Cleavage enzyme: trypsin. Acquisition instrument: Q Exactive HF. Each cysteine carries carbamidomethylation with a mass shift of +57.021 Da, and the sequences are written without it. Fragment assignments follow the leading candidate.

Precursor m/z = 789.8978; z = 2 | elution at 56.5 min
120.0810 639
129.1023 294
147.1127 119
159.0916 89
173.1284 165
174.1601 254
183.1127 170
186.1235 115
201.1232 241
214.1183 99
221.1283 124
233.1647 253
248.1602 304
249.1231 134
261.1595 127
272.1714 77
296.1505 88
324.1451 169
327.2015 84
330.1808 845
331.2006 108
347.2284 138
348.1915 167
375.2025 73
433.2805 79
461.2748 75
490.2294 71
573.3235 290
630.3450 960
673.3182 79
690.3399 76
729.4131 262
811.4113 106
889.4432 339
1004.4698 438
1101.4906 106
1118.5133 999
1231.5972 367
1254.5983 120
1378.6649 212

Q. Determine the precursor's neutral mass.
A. 1577.781 Da, where the mass equals 2 times (m/z − 1.00728).

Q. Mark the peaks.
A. 120.0810 [imm. F], 129.1023 [y1-H2O], 147.1127 [y1], 173.1284 [a2], 183.1127 [b2-H2O], 201.1232 [b2], 221.1283 [internal TF-CO], 233.1647 [internal FL-CO], 248.1602 [y2], 249.1231 [internal TF], 261.1595 [internal FL], 330.1808 [b3-H2O], 347.2284 [y3], 348.1915 [b3], 375.2025 [internal FLN], 433.2805 [a4], 461.2748 [b4], 490.2294 [internal FLND], 573.3235 [y5], 630.3450 [y6], 673.3182 [b6-NH3], 690.3399 [b6], 729.4131 [y7], 889.4432 [y8], 1004.4698 [y9], 1101.4906 [y10-NH3], 1118.5133 [y10], 1231.5972 [y11], 1378.6649 [y12]

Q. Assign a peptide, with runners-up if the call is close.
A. VTFLNDCVGPEVTK (prob. 0.99)

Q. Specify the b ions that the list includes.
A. b2, b3, b4 and b6.

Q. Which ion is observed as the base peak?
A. It is y10 at m/z 1118.5133: the last 10 residues (NDCVGPEVTK), charge 1+.

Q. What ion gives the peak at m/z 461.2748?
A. The annotation at m/z 461.2748 is b4, which stands for the first 4 residues (VTFL), charge 1+.